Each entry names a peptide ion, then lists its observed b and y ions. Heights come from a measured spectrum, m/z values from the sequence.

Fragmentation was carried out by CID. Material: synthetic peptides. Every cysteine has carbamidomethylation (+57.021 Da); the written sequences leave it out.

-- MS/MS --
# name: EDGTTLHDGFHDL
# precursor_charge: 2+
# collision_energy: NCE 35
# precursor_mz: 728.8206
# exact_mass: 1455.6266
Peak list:
* 384.19 -> 11 y3
* 527.75 -> 5 y9²⁺
* 531.26 -> 4 y4
* 537.23 -> 2 b10²⁺
* 578.28 -> 4 y10²⁺
* 588.28 -> 16 y5
* 605.76 -> 27 b11²⁺
* 606.79 -> 55 y11²⁺
* 617.28 -> 4 b6
* 663.27 -> 100 b12²⁺
* 664.30 -> 27 y12²⁺
* 703.30 -> 16 y6
* 754.34 -> 7 b7
* 840.36 -> 33 y7
* 869.36 -> 9 b8
* 953.45 -> 11 y8
* 1054.50 -> 7 y9
* 1073.45 -> 9 b10
* 1210.51 -> 4 b11
* 1212.56 -> 4 y11

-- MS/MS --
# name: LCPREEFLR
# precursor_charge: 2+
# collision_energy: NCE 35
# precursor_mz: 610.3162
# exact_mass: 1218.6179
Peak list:
* 175.12 -> 13 y1
* 274.12 -> 21 b2
* 288.20 -> 4 y2
* 435.27 -> 76 y3
* 466.72 -> 3 b7²⁺
* 473.76 -> 100 y7²⁺
* 523.26 -> 3 b8²⁺
* 527.28 -> 10 b4
* 553.77 -> 14 y8²⁺
* 564.31 -> 76 y4
* 656.32 -> 27 b5
* 693.36 -> 27 y5
* 785.36 -> 83 b6
* 932.43 -> 31 b7
* 946.51 -> 13 y7
* 1045.51 -> 74 b8

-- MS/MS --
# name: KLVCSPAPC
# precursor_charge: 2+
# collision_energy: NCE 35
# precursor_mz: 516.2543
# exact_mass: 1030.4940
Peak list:
* 179.05 -> 7 y1
* 276.10 -> 85 y2
* 341.25 -> 7 b3
* 347.14 -> 1 y3
* 427.23 -> 5 b8²⁺
* 444.19 -> 6 y4
* 501.29 -> 16 b4
* 531.22 -> 9 y5
* 588.32 -> 5 b5
* 685.37 -> 1 b6
* 691.25 -> 6 y6
* 756.41 -> 100 b7
* 790.32 -> 3 y7
* 853.46 -> 1 b8

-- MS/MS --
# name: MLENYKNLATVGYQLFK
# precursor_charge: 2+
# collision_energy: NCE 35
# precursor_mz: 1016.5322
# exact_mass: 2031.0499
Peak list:
* 294.18 -> 3 y2
* 374.17 -> 3 b3
* 407.27 -> 11 y3
* 488.22 -> 5 b4
* 503.75 -> 1 b8²⁺
* 513.78 -> 1 y9²⁺
* 535.32 -> 9 y4
* 589.80 -> 1 b10²⁺
* 627.35 -> 5 y11²⁺
* 651.28 -> 21 b5
* 667.84 -> 3 b12²⁺
* 691.40 -> 4 y12²⁺
* 698.39 -> 10 y5
* 749.37 -> 3 b13²⁺
* 755.41 -> 100 y6
* 772.93 -> 5 y13²⁺
* 779.38 -> 8 b6
* 813.40 -> 3 b14²⁺
* 829.95 -> 27 y14²⁺
* 854.48 -> 33 y7
* 869.95 -> 8 b15²⁺
* 893.42 -> 13 b7
* 894.47 -> 27 y15²⁺
* 943.48 -> 4 b16²⁺
* 951.01 -> 6 y16²⁺
* 955.52 -> 58 y8
* 1006.50 -> 14 b8
* 1026.56 -> 39 y9
* 1077.54 -> 24 b9
* 1139.65 -> 35 y10
* 1178.59 -> 9 b10
* 1253.69 -> 80 y11
* 1277.66 -> 40 b11
* 1334.68 -> 5 b12
* 1381.78 -> 39 y12
* 1497.74 -> 6 b13
* 1544.85 -> 10 y13
* 1625.80 -> 5 b14
* 1658.89 -> 3 y14
* 1738.88 -> 6 b15
* 1787.93 -> 1 y15
* 1885.95 -> 2 b16

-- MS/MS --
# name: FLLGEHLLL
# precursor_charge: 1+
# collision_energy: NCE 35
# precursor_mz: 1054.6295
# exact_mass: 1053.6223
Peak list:
* 495.33 -> 5 y4
* 560.31 -> 1 b5
* 624.37 -> 2 y5
* 681.39 -> 6 y6
* 697.37 -> 21 b6
* 794.48 -> 8 y7
* 810.45 -> 72 b7
* 923.53 -> 100 b8

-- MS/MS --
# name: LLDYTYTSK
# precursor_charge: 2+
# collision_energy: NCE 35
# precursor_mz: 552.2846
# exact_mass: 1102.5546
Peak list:
* 227.18 -> 23 b2
* 335.19 -> 2 y3
* 342.20 -> 10 b3
* 495.74 -> 2 y8²⁺
* 498.26 -> 6 y4
* 505.27 -> 3 b4
* 599.30 -> 10 y5
* 606.31 -> 3 b5
* 762.37 -> 15 y6
* 769.38 -> 1 b6
* 877.39 -> 100 y7
* 990.48 -> 5 y8

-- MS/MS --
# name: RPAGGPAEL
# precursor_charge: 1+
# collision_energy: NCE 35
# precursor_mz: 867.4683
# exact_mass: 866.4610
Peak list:
* 254.16 -> 11 b2
* 382.22 -> 6 b4
* 429.23 -> 3 y4
* 439.24 -> 6 b5
* 536.29 -> 1 b6
* 543.28 -> 2 y6
* 607.33 -> 13 b7
* 614.31 -> 1 y7
* 711.37 -> 27 y8
* 736.37 -> 100 b8

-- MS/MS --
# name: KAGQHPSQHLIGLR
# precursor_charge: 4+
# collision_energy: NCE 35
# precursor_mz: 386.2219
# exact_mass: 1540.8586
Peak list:
* 175.12 -> 2 y1
* 229.66 -> 2 y4²⁺
* 261.64 -> 6 b5²⁺
* 286.20 -> 10 y5²⁺
* 288.20 -> 1 y2
* 310.17 -> 8 b6²⁺
* 324.50 -> 8 b9³⁺
* 340.87 -> 93 y9³⁺
* 345.22 -> 36 y3
* 353.69 -> 1 b7²⁺
* 354.73 -> 3 y6²⁺
* 362.19 -> 18 b10³⁺
* 399.89 -> 5 b11³⁺
* 417.71 -> 2 b8²⁺
* 448.25 -> 13 y12³⁺
* 458.31 -> 51 y4
* 462.27 -> 6 y8²⁺
* 471.93 -> 100 y13³⁺
* 486.24 -> 33 b9²⁺
* 510.80 -> 41 y9²⁺
* 522.28 -> 12 b5
* 542.79 -> 8 b10²⁺
* 571.39 -> 6 y5
* 579.33 -> 2 y10²⁺

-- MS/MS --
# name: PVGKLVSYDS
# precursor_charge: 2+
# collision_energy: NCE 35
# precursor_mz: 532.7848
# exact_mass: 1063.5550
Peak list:
* 197.13 -> 9 b2
* 221.08 -> 8 y2
* 341.22 -> 1 b7²⁺
* 382.24 -> 5 b4
* 384.14 -> 3 y3
* 422.75 -> 5 b8²⁺
* 471.17 -> 15 y4
* 480.26 -> 100 b9²⁺
* 484.26 -> 3 y9²⁺
* 495.33 -> 5 b5
* 570.24 -> 2 y5
* 594.40 -> 34 b6
* 681.43 -> 8 b7
* 683.32 -> 2 y6
* 811.42 -> 1 y7
* 844.49 -> 13 b8
* 868.44 -> 54 y8
* 959.52 -> 4 b9
* 967.51 -> 7 y9

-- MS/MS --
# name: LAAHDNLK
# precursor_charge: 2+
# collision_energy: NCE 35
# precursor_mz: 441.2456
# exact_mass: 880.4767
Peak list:
* 147.11 -> 9 y1
* 185.13 -> 49 b2
* 197.12 -> 2 b4²⁺
* 245.14 -> 2 y4²⁺
* 256.17 -> 26 b3
* 260.20 -> 6 y2
* 313.67 -> 30 y5²⁺
* 349.19 -> 52 y6²⁺
* 368.19 -> 6 b7²⁺
* 374.24 -> 31 y3
* 384.70 -> 96 y7²⁺
* 393.22 -> 14 b4
* 489.27 -> 31 y4
* 508.25 -> 22 b5
* 622.29 -> 10 b6
* 626.33 -> 100 y5
* 697.36 -> 53 y6
* 735.38 -> 28 b7
* 768.40 -> 11 y7

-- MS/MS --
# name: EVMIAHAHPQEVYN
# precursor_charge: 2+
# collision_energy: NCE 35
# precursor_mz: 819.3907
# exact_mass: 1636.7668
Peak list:
* 296.12 -> 5 y2
* 360.16 -> 3 b3
* 445.22 -> 2 b8²⁺
* 473.24 -> 1 b4
* 524.24 -> 2 y4
* 544.28 -> 2 b5
* 557.78 -> 7 b10²⁺
* 622.30 -> 40 b11²⁺
* 639.81 -> 3 y11²⁺
* 652.29 -> 1 y5
* 671.83 -> 100 b12²⁺
* 681.34 -> 7 b6
* 705.34 -> 10 y12²⁺
* 749.35 -> 41 y6
* 752.38 -> 11 b7
* 753.36 -> 92 b13²⁺
* 754.87 -> 9 y13²⁺
* 886.41 -> 5 y7
* 889.43 -> 53 b8
* 957.44 -> 7 y8
* 986.49 -> 1 b9
* 1094.50 -> 11 y9
* 1114.55 -> 8 b10
* 1165.54 -> 12 y10
* 1243.59 -> 7 b11
* 1278.62 -> 3 y11
* 1342.66 -> 11 b12

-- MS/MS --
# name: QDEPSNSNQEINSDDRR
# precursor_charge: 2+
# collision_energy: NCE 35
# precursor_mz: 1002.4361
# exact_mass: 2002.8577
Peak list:
* 331.22 -> 10 y2
* 446.25 -> 7 y3
* 648.31 -> 2 y5
* 667.31 -> 2 y11²⁺
* 724.33 -> 2 y12²⁺
* 758.30 -> 2 b7
* 767.85 -> 3 y13²⁺
* 816.37 -> 48 y14²⁺
* 872.34 -> 56 b8
* 875.43 -> 4 y7
* 880.89 -> 100 y15²⁺
* 915.38 -> 2 b16²⁺
* 938.41 -> 6 y16²⁺
* 1242.52 -> 1 b11
* 1558.63 -> 4 b14
* 1673.65 -> 4 b15

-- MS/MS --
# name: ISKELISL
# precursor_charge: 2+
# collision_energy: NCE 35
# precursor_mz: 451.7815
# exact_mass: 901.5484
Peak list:
* 132.10 -> 6 y1
* 201.12 -> 30 b2
* 219.13 -> 75 y2
* 286.18 -> 1 b5²⁺
* 329.22 -> 7 b3
* 332.22 -> 18 y3
* 342.72 -> 2 b6²⁺
* 386.23 -> 19 b7²⁺
* 395.24 -> 2 y7²⁺
* 445.30 -> 3 y4
* 458.26 -> 3 b4
* 571.34 -> 27 b5
* 574.34 -> 4 y5
* 684.43 -> 100 b6
* 702.44 -> 44 y6
* 771.46 -> 34 b7
* 789.47 -> 42 y7